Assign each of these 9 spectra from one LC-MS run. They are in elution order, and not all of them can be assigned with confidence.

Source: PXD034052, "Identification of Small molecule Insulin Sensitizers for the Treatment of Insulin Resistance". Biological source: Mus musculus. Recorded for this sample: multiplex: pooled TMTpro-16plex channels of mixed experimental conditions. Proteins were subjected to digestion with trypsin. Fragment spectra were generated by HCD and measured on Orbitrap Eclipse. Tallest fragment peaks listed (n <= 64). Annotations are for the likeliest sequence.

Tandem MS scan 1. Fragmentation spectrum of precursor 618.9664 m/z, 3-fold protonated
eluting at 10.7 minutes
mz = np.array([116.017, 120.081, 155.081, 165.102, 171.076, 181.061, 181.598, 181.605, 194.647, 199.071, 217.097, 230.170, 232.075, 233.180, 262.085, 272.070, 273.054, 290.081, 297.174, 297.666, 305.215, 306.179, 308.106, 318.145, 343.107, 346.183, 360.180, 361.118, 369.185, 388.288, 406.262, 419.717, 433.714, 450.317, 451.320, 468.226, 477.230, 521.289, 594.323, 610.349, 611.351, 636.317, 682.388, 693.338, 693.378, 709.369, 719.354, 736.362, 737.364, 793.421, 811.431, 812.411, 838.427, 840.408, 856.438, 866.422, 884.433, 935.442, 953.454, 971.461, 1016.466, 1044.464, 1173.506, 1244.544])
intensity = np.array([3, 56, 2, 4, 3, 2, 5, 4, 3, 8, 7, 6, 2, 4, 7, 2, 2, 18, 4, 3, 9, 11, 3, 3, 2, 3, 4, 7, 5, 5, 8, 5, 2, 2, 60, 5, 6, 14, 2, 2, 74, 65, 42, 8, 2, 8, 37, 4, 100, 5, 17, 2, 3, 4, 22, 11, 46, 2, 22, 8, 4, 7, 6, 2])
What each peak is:
451.320  y1
611.351  y2
306.179  y2^2
682.388  y3
811.431  y4
971.461  y5
406.262  b1
521.289  b2
636.317  b3
737.364  b4
884.433  b5
1044.464  b6
1173.506  b7
1244.544  b8
594.323  y2-NH3
297.666  y2-NH3^2
793.421  y4-H2O
953.454  y5-H2O
477.230  y5-H2O^2
719.354  b4-H2O
866.422  b5-H2O
709.369  a4
856.438  a5
1016.466  a6
232.075  AC(cam) internal
262.085  C(cam)E-CO internal
272.070  C(cam)E-H2O internal
290.081  C(cam)E internal
308.106  FC(cam) internal
343.107  C(cam)EA-H2O internal
361.118  C(cam)EA internal
120.081  imm(F)
305.215  tag ion
Peptide candidates:
#1 (tmtpro)-TDDTFC(cam)EAC(cam)K(tmtpro) (confident)

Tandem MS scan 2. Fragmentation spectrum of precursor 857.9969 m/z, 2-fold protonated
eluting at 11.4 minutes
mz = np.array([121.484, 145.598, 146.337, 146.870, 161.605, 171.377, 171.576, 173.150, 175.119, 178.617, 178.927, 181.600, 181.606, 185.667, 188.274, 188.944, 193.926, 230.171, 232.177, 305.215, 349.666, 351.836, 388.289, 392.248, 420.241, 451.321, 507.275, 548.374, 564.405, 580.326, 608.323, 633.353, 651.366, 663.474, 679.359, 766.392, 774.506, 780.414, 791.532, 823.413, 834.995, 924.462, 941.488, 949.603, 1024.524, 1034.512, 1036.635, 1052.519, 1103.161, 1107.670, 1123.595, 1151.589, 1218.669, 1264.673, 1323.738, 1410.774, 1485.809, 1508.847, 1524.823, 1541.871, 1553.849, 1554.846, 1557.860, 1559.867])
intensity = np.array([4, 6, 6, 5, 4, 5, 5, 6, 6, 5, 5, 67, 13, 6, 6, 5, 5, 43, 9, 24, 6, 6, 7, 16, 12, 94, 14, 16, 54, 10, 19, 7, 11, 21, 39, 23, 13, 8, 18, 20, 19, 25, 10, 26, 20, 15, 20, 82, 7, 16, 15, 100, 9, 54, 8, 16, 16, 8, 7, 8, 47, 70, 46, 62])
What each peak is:
451.321  y1
564.405  y2
663.474  y3
791.532  y4
949.603  y6
1036.635  y7
1107.670  y8
1323.738  y10
392.248  b1
507.275  b2
608.323  b3
679.359  b4
766.392  b5
823.413  b6
924.462  b7
1052.519  b8
1151.589  b9
1264.673  b10
774.506  y4-NH3
1034.512  b8-H2O
580.326  a3
651.366  a4
1024.524  a8
1123.595  a9
305.215  tag ion
Peptide candidates:
#1 (tmtpro)-SS(fo)TASGTQVLK(tmtpro) (fairly confident)
#2 (tmtpro)-S(fo)STASGTQVLK(tmtpro) (doubtful)
The doubt is over which residue is modified.

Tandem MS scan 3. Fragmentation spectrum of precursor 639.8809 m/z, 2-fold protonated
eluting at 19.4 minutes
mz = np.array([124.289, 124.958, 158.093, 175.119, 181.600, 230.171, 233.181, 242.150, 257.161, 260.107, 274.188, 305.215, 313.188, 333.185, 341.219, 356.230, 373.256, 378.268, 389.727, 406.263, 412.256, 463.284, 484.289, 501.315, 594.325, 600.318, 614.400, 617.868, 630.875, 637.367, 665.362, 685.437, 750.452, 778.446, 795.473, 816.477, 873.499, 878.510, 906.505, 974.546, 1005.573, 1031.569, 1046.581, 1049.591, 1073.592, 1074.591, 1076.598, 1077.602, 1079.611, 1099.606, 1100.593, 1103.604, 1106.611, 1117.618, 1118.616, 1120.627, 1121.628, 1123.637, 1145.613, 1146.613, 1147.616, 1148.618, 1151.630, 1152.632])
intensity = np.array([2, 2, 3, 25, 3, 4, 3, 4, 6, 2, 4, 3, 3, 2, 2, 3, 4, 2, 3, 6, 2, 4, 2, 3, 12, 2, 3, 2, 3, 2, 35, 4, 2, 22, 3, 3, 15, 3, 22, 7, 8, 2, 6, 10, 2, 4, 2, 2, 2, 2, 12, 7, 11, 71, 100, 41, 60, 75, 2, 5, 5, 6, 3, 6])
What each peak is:
175.119  y1
274.188  y2
373.256  y3
501.315  y4
614.400  y5
685.437  y6
816.477  y7
873.499  y8
406.263  b1
463.284  b2
594.325  b3
665.362  b4
778.446  b5
906.505  b6
1005.573  b7
158.093  y1-NH3
257.161  y2-NH3
356.230  y3-NH3
484.289  y4-NH3
378.268  a1
637.367  a4
750.452  a5
878.510  a6
630.875  precursor-H2O^2
260.107  GMA internal
313.188  ALQ internal
341.219  LQV internal
412.256  ALQV internal
305.215  tag ion
Peptide candidates:
#1 (tmtpro)-TGMALQVVR (confident)

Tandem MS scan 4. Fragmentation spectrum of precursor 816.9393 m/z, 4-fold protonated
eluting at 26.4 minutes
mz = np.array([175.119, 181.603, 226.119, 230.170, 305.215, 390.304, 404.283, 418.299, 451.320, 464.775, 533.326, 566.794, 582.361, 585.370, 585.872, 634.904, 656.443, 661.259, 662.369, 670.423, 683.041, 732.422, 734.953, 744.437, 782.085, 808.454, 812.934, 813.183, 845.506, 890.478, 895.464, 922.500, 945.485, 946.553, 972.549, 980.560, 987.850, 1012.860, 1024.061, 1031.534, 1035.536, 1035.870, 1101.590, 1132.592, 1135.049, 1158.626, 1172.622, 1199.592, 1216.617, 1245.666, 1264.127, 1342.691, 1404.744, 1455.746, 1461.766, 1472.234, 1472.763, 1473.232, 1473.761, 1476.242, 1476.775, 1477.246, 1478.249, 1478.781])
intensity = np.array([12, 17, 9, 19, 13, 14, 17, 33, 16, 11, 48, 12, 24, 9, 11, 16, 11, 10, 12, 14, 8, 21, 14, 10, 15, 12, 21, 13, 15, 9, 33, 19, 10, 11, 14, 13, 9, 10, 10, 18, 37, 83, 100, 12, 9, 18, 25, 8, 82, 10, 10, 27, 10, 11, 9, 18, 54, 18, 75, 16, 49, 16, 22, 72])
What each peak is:
451.320  y1
582.361  y2
922.500  y5
404.283  b1
585.370  b8^2
634.904  b9^2
670.423  b10^2
656.443  b3-NH3
305.215  tag ion
585.872  b8^2 13C
Peptide candidates:
#1 (tmtpro)-VLRPQVTAVAQQNQGEAPEPQDMK(tmtpro) plus a sodium ion in place of a proton (+21.982 Da), site not determined (tentative)

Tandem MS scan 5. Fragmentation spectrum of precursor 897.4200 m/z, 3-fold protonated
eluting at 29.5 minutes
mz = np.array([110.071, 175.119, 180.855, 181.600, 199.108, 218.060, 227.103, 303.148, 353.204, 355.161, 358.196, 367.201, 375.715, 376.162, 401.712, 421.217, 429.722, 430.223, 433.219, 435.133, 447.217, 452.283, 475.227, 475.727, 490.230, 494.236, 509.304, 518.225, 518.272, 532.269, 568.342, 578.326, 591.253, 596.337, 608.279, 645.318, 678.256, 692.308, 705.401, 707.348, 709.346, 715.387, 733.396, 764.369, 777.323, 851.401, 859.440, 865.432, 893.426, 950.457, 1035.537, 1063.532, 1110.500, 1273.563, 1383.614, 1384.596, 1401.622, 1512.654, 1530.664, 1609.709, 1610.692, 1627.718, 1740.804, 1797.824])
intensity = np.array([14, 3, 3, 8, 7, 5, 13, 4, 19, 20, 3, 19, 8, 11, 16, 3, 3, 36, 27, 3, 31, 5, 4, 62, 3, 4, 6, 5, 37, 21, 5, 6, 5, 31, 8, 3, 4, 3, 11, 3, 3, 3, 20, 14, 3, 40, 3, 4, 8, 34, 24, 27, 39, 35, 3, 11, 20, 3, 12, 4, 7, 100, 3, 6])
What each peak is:
175.119  y1
494.236  y3
608.279  y4
707.348  y5
764.369  y6
851.401  y7
1110.500  y9
1273.563  y10
1401.622  y11
1530.664  y12
1627.718  y13
1797.824  y15
452.283  b1
509.304  b2
596.337  b3
733.396  b4
367.201  b4^2
893.426  b5
447.217  b5^2
950.457  b6
475.727  b6^2
1063.532  b7
532.269  b7^2
645.318  b9^2
709.346  b10^2
376.162  y2-NH3
591.253  y4-NH3
1383.614  y11-H2O
1384.596  y11-NH3
692.308  y11-H2O^2
1512.654  y12-H2O
1609.709  y13-H2O
1610.692  y13-NH3
578.326  b3-H2O
715.387  b4-H2O
358.196  b4-H2O^2
568.342  a3
705.401  a4
865.432  a5
1035.537  a7
199.108  PE-CO internal
218.060  C(cam)G internal
227.103  PE internal
355.161  PEQ internal
518.225  PEQY internal
678.256  PEQYC(cam) internal
777.323  PEQYC(cam)V internal
110.071  imm(H)
Peptide candidates:
#1 (tmtpro)-FGSHC(cam)GIPEQYC(cam)VSGVNTW(diox)R (fairly confident)

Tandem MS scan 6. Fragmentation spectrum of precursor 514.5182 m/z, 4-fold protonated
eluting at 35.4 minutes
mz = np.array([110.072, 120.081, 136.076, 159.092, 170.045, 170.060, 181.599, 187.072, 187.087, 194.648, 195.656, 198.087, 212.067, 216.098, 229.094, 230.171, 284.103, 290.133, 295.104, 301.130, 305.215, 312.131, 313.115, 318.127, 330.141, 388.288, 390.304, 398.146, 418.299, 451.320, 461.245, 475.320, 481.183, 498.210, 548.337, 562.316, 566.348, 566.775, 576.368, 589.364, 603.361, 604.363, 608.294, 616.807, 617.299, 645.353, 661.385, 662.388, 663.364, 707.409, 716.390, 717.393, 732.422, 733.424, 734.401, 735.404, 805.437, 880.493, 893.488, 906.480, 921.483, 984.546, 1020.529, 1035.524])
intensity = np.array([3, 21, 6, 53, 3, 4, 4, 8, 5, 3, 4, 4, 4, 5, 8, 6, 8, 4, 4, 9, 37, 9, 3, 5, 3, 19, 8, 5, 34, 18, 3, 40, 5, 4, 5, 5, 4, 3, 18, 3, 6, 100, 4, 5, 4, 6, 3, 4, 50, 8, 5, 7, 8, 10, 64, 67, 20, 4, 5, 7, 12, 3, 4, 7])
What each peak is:
451.320  y1
566.348  y2
663.364  y3
734.401  y4
805.437  y5
906.480  y6
1020.529  y7
418.299  b1
475.320  b2
604.363  b3
735.404  b4
921.483  b5
1035.524  b6
548.337  y2-H2O
645.353  y3-H2O
716.390  y4-H2O
717.393  b4-H2O
390.304  a1
576.368  a3
707.409  a4
893.488  a5
187.072  GE internal
198.087  NT-H2O internal
216.098  NT internal
229.094  NN internal
290.133  MW-CO internal
301.130  WN internal
312.131  NNT-H2O internal
318.127  MW internal
330.141  NNT internal
159.092  imm(W)
305.215  tag ion
Peptide candidates:
#1 (tmtpro)-LGEMWNNTAAD(-h2o)DK(tmtpro) (tentative)
#2 (tmtpro)-LGEMWNNTAADD(-h2o)K(tmtpro) (doubtful)
The doubt is over which residue is modified.

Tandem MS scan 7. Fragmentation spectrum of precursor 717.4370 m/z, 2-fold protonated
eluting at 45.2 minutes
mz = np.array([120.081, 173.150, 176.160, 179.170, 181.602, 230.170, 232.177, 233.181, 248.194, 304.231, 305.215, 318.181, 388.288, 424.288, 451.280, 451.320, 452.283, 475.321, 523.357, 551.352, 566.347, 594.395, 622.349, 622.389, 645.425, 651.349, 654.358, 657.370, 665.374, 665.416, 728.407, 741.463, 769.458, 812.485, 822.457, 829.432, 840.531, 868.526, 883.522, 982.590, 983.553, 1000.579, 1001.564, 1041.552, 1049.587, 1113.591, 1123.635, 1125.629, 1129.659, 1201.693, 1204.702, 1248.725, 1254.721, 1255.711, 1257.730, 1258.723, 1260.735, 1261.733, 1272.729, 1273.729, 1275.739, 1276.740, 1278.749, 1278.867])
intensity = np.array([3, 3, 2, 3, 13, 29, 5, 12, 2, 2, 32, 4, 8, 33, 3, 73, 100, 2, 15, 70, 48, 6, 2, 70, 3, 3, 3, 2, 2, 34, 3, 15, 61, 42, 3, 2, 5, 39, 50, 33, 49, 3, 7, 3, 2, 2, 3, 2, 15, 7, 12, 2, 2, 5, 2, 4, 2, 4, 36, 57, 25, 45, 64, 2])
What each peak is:
451.320  y1
566.347  y2
665.416  y3
812.485  y4
883.522  y5
982.590  y6
452.283  b1
551.352  b2
622.389  b3
769.458  b4
868.526  b5
983.553  b6
424.288  a1
523.357  a2
594.395  a3
741.463  a4
840.531  a5
318.181  VAF internal
120.081  imm(F)
305.215  tag ion
Peptide candidates:
#1 (tmtpro)-FVAFVDK(tmtpro) (confident)

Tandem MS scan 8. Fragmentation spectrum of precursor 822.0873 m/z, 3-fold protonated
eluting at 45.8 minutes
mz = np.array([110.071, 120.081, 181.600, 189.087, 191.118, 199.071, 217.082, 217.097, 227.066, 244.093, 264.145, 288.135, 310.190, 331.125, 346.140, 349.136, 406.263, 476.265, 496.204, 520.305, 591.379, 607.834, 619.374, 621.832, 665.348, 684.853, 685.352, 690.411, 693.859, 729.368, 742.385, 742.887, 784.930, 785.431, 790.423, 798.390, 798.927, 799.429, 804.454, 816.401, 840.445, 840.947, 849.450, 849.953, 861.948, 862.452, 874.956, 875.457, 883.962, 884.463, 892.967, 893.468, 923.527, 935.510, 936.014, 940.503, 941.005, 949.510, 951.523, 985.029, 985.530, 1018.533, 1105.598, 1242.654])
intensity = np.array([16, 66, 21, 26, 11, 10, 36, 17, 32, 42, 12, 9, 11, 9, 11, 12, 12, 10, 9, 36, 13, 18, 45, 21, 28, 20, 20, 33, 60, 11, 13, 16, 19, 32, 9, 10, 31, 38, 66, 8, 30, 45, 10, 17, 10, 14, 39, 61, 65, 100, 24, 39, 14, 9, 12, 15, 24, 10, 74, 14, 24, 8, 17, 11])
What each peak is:
349.136  y3
496.204  y4
406.263  b1
520.305  b2
619.374  b3
690.411  b4
804.454  b5
951.523  b6
1105.598  b8
1242.654  b9
621.832  b9^2
665.348  b10^2
693.859  b11^2
742.385  b12^2
798.927  b13^2
849.450  b14^2
892.967  b15^2
949.510  b16^2
985.029  b17^2
244.093  y2-H2O
331.125  y3-H2O
684.853  b11-H2O^2
685.352  b11-NH3^2
840.445  b14-H2O^2
883.962  b15-H2O^2
940.503  b16-H2O^2
591.379  a3
923.527  a6
189.087  TS internal
199.071  SE-H2O internal
217.082  SE internal
110.071  imm(H)
120.081  imm(F)
742.887  b12^2 13C
799.429  b13^2 13C
840.947  b14-H2O^2 13C
849.953  b14^2 13C
884.463  b15-H2O^2 13C
893.468  b15^2 13C
941.005  b16-H2O^2 13C
985.530  b17^2 13C
Peptide candidates:
#1 (tmtpro)-TNVANFPGHSGPITSIAFSEN (confident)

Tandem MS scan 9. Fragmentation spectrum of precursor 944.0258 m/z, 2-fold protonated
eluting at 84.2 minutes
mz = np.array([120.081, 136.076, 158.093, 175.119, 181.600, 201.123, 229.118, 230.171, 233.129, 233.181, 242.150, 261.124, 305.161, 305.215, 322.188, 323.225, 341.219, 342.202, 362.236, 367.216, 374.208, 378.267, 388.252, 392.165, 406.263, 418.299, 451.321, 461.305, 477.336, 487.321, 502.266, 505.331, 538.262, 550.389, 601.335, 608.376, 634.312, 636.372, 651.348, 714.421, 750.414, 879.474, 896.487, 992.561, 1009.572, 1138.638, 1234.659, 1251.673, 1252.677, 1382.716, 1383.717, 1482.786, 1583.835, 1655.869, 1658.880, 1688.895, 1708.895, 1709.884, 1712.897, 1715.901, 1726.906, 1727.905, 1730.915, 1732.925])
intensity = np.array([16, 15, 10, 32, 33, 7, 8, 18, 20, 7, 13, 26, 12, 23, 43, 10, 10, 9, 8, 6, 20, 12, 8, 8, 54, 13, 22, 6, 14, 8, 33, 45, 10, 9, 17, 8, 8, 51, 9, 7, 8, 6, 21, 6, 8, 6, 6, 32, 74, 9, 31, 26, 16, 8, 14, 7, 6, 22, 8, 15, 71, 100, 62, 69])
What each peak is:
175.119  y1
322.188  y2
538.262  y4
651.348  y5
750.414  y6
1251.673  y10
1382.716  y11
406.263  b1
505.331  b2
636.372  b3
896.487  b5
1009.572  b6
158.093  y1-NH3
305.161  y2-NH3
487.321  b2-H2O
378.267  a1
477.336  a2
608.376  a3
341.219  LQV internal
374.208  PYL internal
392.165  MPY internal
502.266  PYLQ internal
601.335  PYLQV internal
714.421  PYLQVL internal
120.081  imm(F)
136.076  imm(Y)
305.215  tag ion
Peptide candidates:
#1 (tmtpro)-TVMPYLQVLSEFR (confident)